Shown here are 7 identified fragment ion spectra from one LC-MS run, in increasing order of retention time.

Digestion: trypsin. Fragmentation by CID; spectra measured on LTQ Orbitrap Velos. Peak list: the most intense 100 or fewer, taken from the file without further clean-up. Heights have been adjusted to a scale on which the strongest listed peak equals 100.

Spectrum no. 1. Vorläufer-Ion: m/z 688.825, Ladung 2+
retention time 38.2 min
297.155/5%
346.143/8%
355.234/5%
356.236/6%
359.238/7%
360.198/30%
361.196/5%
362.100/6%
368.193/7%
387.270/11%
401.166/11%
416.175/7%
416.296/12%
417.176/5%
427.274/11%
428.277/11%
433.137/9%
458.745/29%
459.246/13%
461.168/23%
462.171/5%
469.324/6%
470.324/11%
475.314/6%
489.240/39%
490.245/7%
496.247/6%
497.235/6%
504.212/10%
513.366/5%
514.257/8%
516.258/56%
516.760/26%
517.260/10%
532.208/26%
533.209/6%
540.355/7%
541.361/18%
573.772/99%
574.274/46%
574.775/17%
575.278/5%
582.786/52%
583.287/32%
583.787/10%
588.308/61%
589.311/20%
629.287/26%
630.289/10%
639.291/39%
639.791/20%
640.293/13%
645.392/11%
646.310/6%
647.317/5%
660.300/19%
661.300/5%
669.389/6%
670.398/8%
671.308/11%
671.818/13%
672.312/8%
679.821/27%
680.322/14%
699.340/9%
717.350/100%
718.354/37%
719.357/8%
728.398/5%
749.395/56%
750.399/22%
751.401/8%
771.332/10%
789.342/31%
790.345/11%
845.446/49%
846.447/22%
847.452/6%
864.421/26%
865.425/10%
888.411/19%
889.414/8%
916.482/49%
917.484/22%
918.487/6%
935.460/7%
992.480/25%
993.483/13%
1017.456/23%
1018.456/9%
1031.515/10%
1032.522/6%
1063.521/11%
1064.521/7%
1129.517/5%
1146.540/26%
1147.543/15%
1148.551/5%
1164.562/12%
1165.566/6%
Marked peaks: 360.198 (y3 +NAR); 489.240 (y4 +E); 588.308 (y5 +V); 717.350 (y6 +E); 845.446 (y7 +K); 916.482 (y8 +A); 458.745 (y8++); 1031.515 (y9 +D); 516.258 (y9++); 1146.540 (y10 +D); 573.772 (y10++); 639.291 (y11++ +M); 346.143 (b3 +VMD); 461.168 (b4 +D); 532.208 (b5 +A); 660.300 (b6 +K); 789.342 (b7 +E); 888.411 (b8 +V); 1017.456 (b9 +E); 699.340 (y6-H2O); 1129.517 (y10-NH3); 771.332 (b7-H2O); 504.212 (a5); 679.821 (precursor-H2O++); 362.100 (int. MDD); 433.137 (int. MDDA); 459.246 (y8++ M+1); 462.171 (b4 M+1); 490.245 (y4 M+1); 516.760 (y9++ M+1); 517.260 (y9++ M+2); 533.209 (b5 M+1); 574.274 (y10++ M+1); 574.775 (y10++ M+2); 575.278 (y10++ M+3); 589.311 (y5 M+1); 639.791 (y11++ M+1); 640.293 (y11++ M+2); 661.300 (b6 M+1); 680.322 (precursor-H2O++ M+1); 718.354 (y6 M+1); 719.357 (y6 M+2); 790.345 (b7 M+1); 846.447 (y7 M+1); 847.452 (y7 M+2); 889.414 (b8 M+1); 917.484 (y8 M+1); 918.487 (y8 M+2); 1018.456 (b9 M+1); 1032.522 (y9 M+1); 1147.543 (y10 M+1); 1148.551 (y10 M+2)
Hits:
- VMDDAKEVENAR | very strong
Intensity explained: 67%
Backbone bonds with an ion: 9 of 11
Observed mass: 1375.635 Da

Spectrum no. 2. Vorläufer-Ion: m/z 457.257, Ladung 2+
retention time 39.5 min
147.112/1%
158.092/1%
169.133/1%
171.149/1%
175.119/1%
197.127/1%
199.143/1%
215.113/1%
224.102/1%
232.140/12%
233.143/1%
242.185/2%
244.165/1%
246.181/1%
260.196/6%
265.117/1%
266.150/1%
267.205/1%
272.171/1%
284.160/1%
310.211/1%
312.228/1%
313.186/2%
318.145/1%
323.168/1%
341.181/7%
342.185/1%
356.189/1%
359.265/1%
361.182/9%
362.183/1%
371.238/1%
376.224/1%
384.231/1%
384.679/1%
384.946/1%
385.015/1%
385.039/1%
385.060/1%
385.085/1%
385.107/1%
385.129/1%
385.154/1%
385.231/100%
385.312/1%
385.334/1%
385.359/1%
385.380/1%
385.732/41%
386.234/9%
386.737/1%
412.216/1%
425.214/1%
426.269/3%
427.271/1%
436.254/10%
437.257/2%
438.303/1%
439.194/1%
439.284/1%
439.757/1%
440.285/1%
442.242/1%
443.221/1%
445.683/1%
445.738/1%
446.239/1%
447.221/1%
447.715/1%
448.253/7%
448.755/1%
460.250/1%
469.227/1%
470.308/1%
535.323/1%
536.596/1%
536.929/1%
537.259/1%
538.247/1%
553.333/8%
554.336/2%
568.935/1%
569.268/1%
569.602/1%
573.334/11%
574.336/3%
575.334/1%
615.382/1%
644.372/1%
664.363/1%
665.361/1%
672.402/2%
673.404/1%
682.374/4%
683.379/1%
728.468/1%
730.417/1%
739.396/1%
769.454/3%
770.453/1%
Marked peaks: 175.119 (y1 +R); 232.140 (y2 +G); 361.182 (y3 +E); 460.250 (y4 +V); 573.334 (y5 +L); 672.402 (y6 +V); 769.454 (y7 +P); 385.231 (y7++); 341.181 (b4); 553.333 (b6 +LV); 682.374 (b7 +E); 739.396 (b8 +G); 158.092 (y1-NH3); 215.113 (y2-NH3); 442.242 (y4-H2O); 443.221 (y4-NH3); 376.224 (y7-H2O++); 224.102 (b3-H2O); 323.168 (b4-H2O); 436.254 (b5-H2O); 535.323 (b6-H2O); 664.363 (b7-H2O); 313.186 (a4); 448.253 (precursor-H2O++); 169.133 (int. PV-CO); 197.127 (int. PV); 266.150 (int. SPV-H2O); 284.160 (int. SPV); 310.211 (int. PVL); 312.228 (int. VLV); 233.143 (y2 M+1); 342.185 (b4 M+1); 362.183 (y3 M+1); 437.257 (b5-H2O M+1); 448.755 (precursor-H2O++ M+1); 554.336 (b6 M+1); 574.336 (y5 M+1); 575.334 (y5 M+2); 665.361 (b7-H2O M+1); 673.404 (y6 M+1); 683.379 (b7 M+1); 770.453 (y7 M+1)
Hits:
- GSPVLVEGR | very strong
Intensity explained: 68%
Backbone bonds with an ion: 7 of 8
Observed mass: 912.499 Da

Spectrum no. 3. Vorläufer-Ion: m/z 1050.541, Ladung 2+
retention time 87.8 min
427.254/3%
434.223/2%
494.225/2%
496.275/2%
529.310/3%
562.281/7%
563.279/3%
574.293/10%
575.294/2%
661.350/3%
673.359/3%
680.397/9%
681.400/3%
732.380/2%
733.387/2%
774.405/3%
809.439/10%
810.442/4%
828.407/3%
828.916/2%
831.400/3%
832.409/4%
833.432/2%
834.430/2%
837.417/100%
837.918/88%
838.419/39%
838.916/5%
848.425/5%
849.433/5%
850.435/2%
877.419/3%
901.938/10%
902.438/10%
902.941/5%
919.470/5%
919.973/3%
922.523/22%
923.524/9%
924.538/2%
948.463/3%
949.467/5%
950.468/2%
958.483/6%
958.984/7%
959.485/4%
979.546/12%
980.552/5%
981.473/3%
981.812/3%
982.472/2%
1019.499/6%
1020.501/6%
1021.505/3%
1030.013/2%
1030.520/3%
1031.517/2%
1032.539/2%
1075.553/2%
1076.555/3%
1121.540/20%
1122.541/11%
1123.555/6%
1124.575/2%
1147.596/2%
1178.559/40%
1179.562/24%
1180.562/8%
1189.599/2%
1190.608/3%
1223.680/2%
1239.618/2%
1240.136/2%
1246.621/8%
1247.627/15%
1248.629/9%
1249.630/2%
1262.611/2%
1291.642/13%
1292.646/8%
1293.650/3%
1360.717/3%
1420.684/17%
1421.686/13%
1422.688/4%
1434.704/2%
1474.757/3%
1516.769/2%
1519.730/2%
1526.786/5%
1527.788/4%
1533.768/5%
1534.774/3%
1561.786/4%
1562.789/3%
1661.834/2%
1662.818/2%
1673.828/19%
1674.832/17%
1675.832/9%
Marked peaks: 574.293 (y5); 673.359 (y6 +V); 774.405 (y7 +T); 877.419 (y8 +C); 1121.540 (y10 +PF); 1178.559 (y11 +G); 1291.642 (y12 +I); 1420.684 (y13 +E); 1673.828 (y16 +PGV); 837.417 (y16++); 901.938 (y17++ +E); 958.483 (y18++ +L); 427.254 (b4); 680.397 (b7 +PGV); 809.439 (b8 +E); 922.523 (b9 +I); 979.546 (b10 +G); 1526.786 (b15); 828.407 (y16-H2O++); 949.467 (y18-H2O++); 496.275 (int. PGVEI); 575.294 (y5 M+1); 681.400 (b7 M+1); 810.442 (b8 M+1); 828.916 (y16-H2O++ M+1); 837.918 (y16++ M+1); 838.419 (y16++ M+2); 838.916 (y16++ M+3); 902.438 (y17++ M+1); 902.941 (y17++ M+2); 923.524 (b9 M+1); 958.984 (y18++ M+1); 959.485 (y18++ M+2); 980.552 (b10 M+1); 1122.541 (y10 M+1); 1179.562 (y11 M+1); 1180.562 (y11 M+2); 1292.646 (y12 M+1); 1293.650 (y12 M+2); 1421.686 (y13 M+1); 1422.688 (y13 M+2); 1527.788 (b15 M+1); 1674.832 (y16 M+1); 1675.832 (y16 M+2)
Hits:
- AILEPGVEIGPFCTVGENVR | very strong
Intensity explained: 77%
Backbone bonds with an ion: 11 of 19
Observed mass: 2099.067 Da

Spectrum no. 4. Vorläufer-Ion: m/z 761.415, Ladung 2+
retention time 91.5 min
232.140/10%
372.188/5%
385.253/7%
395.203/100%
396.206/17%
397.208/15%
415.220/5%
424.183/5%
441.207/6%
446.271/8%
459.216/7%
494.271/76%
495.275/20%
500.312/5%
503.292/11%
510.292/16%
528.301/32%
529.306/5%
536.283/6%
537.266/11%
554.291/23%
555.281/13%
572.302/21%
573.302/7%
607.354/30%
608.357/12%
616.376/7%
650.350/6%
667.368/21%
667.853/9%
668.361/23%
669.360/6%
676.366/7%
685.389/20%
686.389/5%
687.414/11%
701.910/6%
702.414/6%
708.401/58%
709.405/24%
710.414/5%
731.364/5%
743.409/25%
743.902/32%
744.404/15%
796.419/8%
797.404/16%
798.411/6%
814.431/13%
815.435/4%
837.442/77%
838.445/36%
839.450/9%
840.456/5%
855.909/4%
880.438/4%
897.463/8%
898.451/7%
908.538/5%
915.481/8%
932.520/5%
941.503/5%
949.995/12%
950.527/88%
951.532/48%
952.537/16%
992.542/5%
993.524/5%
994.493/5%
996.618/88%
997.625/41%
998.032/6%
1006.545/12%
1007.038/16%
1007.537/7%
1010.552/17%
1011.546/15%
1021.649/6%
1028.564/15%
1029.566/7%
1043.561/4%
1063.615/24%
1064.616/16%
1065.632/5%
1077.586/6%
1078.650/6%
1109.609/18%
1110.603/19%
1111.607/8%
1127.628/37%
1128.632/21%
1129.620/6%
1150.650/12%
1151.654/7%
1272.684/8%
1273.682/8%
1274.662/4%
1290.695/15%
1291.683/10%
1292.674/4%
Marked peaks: 232.140 (y2 +GR); 395.203 (y3 +Y); 494.271 (y4 +V); 607.354 (y5 +L); 708.401 (y6 +T); 837.442 (y7 +E); 950.527 (y8 +L); 1063.615 (y9 +L); 1150.650 (y10 +S); 676.366 (y12++ +SN); 372.188 (b4); 459.216 (b5 +S); 572.302 (b6 +L); 685.389 (b7 +L); 814.431 (b8 +E); 915.481 (b9 +T); 1028.564 (b10 +L); 1127.628 (b11 +V); 1290.695 (b12 +Y); 932.520 (y8-H2O); 667.853 (y12-NH3++); 441.207 (b5-H2O); 554.291 (b6-H2O); 555.281 (b6-NH3); 667.368 (b7-H2O); 668.361 (b7-NH3); 796.419 (b8-H2O); 797.404 (b8-NH3); 897.463 (b9-H2O); 898.451 (b9-NH3); 1010.552 (b10-H2O); 1109.609 (b11-H2O); 1110.603 (b11-NH3); 1272.684 (b12-H2O); 396.206 (y3 M+1); 495.275 (y4 M+1); 573.302 (b6 M+1); 608.357 (y5 M+1); 669.360 (b7-NH3 M+1); 686.389 (b7 M+1); 709.405 (y6 M+1); 710.414 (y6 M+2); 798.411 (b8-NH3 M+1); 815.435 (b8 M+1); 838.445 (y7 M+1); 839.450 (y7 M+2); 840.456 (y7 M+3); 951.532 (y8 M+1); 952.537 (y8 M+2); 1011.546 (b10-H2O M+1); 1029.566 (b10 M+1); 1064.616 (y9 M+1); 1111.607 (b11-NH3 M+1); 1128.632 (b11 M+1); 1151.654 (y10 M+1); 1273.682 (b12-H2O M+1)
Hits:
- LGSNSLLETLVYGR | very strong
Intensity explained: 69%
Backbone bonds with an ion: 10 of 13
Observed mass: 1520.815 Da

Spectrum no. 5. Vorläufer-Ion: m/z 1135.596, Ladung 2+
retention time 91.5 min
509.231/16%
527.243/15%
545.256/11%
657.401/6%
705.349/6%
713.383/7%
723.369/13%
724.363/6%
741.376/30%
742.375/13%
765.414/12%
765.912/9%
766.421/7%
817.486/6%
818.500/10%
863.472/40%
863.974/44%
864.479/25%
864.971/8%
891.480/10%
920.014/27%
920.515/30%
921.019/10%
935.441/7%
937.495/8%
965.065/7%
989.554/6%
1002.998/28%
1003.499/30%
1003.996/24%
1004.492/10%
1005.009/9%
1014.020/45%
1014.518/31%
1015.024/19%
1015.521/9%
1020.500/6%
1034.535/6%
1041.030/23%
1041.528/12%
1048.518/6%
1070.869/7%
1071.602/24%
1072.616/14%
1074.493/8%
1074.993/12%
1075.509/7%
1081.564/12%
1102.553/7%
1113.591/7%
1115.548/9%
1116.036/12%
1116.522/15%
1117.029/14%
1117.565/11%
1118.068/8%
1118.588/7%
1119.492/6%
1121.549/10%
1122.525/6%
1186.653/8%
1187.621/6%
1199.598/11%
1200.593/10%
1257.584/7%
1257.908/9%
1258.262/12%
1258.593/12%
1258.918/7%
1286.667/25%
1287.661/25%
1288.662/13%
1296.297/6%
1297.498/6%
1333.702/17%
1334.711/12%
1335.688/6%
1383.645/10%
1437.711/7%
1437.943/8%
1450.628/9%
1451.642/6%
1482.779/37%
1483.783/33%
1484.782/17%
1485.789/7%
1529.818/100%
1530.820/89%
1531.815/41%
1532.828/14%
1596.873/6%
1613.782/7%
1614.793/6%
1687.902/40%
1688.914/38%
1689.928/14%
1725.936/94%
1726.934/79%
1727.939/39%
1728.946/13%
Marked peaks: 1071.602 (y10); 1333.702 (y12 +FD); 1529.818 (y14 +PV); 765.414 (y14++); 1725.936 (y16 +PV); 863.472 (y16++); 920.014 (y17++ +L); 545.256 (b6); 741.376 (b8 +PV); 937.495 (b10 +PV); 1199.598 (b12 +FD); 1613.782 (b16); 1014.020 (b20++); 527.243 (b6-H2O); 723.369 (b8-H2O); 713.383 (a8); 742.375 (b8 M+1); 765.912 (y14++ M+1); 863.974 (y16++ M+1); 864.479 (y16++ M+2); 920.515 (y17++ M+1); 921.019 (y17++ M+2); 1014.518 (b20++ M+1); 1015.024 (b20++ M+2); 1015.521 (b20++ M+3); 1200.593 (b12 M+1); 1334.711 (y12 M+1); 1530.820 (y14 M+1); 1531.815 (y14 M+2); 1532.828 (y14 M+3); 1614.793 (b16 M+1); 1726.934 (y16 M+1); 1727.939 (y16 M+2); 1728.946 (y16 M+3)
Hits:
- GGSTELPVPVFDTLAEAVKDPK | very strong
Intensity explained: 55%
Backbone bonds with an ion: 7 of 21
Observed mass: 2269.177 Da

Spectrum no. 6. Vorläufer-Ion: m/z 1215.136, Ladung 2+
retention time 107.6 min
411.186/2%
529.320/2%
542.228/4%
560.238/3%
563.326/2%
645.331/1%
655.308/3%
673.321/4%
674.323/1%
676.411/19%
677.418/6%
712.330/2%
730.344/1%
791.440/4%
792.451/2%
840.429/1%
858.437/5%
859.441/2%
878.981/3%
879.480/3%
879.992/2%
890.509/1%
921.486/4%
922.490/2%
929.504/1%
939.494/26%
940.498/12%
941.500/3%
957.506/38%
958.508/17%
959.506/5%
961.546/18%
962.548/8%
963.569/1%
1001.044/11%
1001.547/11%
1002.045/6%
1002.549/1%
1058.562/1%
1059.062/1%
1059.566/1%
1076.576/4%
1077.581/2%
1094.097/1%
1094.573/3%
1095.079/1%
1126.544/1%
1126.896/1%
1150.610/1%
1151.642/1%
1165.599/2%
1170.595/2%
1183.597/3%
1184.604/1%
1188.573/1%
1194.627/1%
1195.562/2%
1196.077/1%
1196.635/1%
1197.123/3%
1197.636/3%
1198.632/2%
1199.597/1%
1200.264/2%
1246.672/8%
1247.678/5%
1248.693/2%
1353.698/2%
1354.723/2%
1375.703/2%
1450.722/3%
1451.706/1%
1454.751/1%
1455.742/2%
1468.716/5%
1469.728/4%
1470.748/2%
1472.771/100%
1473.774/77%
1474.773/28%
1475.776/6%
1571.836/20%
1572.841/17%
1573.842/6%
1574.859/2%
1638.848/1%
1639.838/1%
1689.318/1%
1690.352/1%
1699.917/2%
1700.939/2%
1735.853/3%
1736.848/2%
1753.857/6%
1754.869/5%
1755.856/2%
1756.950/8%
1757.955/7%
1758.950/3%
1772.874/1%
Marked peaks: 563.326 (y5); 676.411 (y6 +I); 791.440 (y7 +D); 890.509 (y8 +V); 961.546 (y9 +A); 1076.576 (y10 +D); 1246.672 (y12 +GI); 1375.703 (y13 +E); 1472.771 (y14 +P); 1571.836 (y15 +V); 1699.917 (y16 +K); 1756.950 (y17 +G); 878.981 (y17++); 1001.044 (y19++ +MI); 1058.562 (y20++ +D); 1150.610 (y22++ +IA); 560.238 (b5); 673.321 (b6 +I); 730.344 (b7 +G); 858.437 (b8 +K); 957.506 (b9 +V); 1183.597 (b11 +PE); 1353.698 (b13 +GI); 1468.716 (b14 +D); 1638.848 (b16 +AV); 1753.857 (b17 +D); 1454.751 (y14-H2O); 1455.742 (y14-NH3); 411.186 (b4-H2O); 542.228 (b5-H2O); 655.308 (b6-H2O); 712.330 (b7-H2O); 840.429 (b8-H2O); 939.494 (b9-H2O); 1165.599 (b11-H2O); 1450.722 (b14-H2O); 1451.706 (b14-NH3); 1735.853 (b17-H2O); 929.504 (a9); 674.323 (b6 M+1); 677.418 (y6 M+1); 859.441 (b8 M+1); 879.480 (y17++ M+1); 940.498 (b9-H2O M+1); 941.500 (b9-H2O M+2); 958.508 (b9 M+1); 959.506 (b9 M+2); 962.548 (y9 M+1); 1001.547 (y19++ M+1); 1002.045 (y19++ M+2); 1002.549 (y19++ M+3); 1059.062 (y20++ M+1); 1059.566 (y20++ M+2); 1077.581 (y10 M+1); 1184.604 (b11 M+1); 1247.678 (y12 M+1); 1469.728 (b14 M+1); 1473.774 (y14 M+1); 1474.773 (y14 M+2); 1475.776 (y14 M+3); 1572.841 (y15 M+1); 1573.842 (y15 M+2); 1639.838 (b16 M+1); 1736.848 (b17-H2O M+1); 1754.869 (b17 M+1); 1757.955 (y17 M+1); 1758.950 (y17 M+2)
Hits:
- EIADMIGKVPEGIDAVDIALFGR | very strong
Intensity explained: 91%
Backbone bonds with an ion: 16 of 22
Observed mass: 2428.257 Da

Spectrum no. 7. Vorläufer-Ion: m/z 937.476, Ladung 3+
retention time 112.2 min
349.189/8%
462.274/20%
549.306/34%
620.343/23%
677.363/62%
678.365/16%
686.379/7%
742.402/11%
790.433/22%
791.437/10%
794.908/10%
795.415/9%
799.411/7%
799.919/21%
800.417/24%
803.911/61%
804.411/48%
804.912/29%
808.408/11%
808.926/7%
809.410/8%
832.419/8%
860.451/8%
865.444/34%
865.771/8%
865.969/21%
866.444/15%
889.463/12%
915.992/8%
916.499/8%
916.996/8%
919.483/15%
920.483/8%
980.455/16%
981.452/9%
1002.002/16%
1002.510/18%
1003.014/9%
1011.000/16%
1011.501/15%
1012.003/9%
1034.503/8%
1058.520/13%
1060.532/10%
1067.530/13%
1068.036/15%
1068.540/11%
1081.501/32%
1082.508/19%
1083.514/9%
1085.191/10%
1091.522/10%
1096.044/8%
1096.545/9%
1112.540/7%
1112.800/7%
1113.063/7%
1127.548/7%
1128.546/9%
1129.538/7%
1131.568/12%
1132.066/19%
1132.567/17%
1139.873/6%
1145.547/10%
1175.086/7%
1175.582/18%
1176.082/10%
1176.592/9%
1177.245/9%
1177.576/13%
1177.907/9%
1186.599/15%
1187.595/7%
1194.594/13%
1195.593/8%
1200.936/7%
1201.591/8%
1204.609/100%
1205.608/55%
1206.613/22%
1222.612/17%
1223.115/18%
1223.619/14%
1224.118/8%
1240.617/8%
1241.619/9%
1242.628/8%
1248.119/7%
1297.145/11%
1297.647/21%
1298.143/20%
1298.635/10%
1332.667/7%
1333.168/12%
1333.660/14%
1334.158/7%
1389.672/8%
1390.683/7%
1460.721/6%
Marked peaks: 349.189 (y3 +MAK); 462.274 (y4 +L); 549.306 (y5 +S); 620.343 (y6 +A); 677.363 (y7 +G); 808.408 (y8 +M); 980.455 (y10 +DG); 1081.501 (y11 +T); 1194.594 (y12 +I); 803.911 (y16++); 860.451 (y17++ +I); 1011.000 (y20++ +EDG); 1060.532 (y21++ +V); 790.433 (b7); 919.483 (b8 +E); 1034.503 (b9 +D); 1091.522 (b10 +G); 1204.609 (b11 +I); 794.908 (y16-H2O++); 1002.002 (y20-H2O++); 1186.599 (b11-H2O); 678.365 (y7 M+1); 791.437 (b7 M+1); 795.415 (y16-H2O++ M+1); 804.411 (y16++ M+1); 804.912 (y16++ M+2); 809.410 (y8 M+1); 920.483 (b8 M+1); 981.452 (y10 M+1); 1002.510 (y20-H2O++ M+1); 1003.014 (y20-H2O++ M+2); 1011.501 (y20++ M+1); 1012.003 (y20++ M+2); 1082.508 (y11 M+1); 1083.514 (y11 M+2); 1187.595 (b11-H2O M+1); 1195.593 (y12 M+1); 1205.608 (b11 M+1); 1206.613 (b11 M+2)
Hits:
- LTAYELVEDGIPTTLITDGMGASLMAK | very strong
Intensity explained: 54%
Backbone bonds with an ion: 15 of 26
Observed mass: 2809.406 Da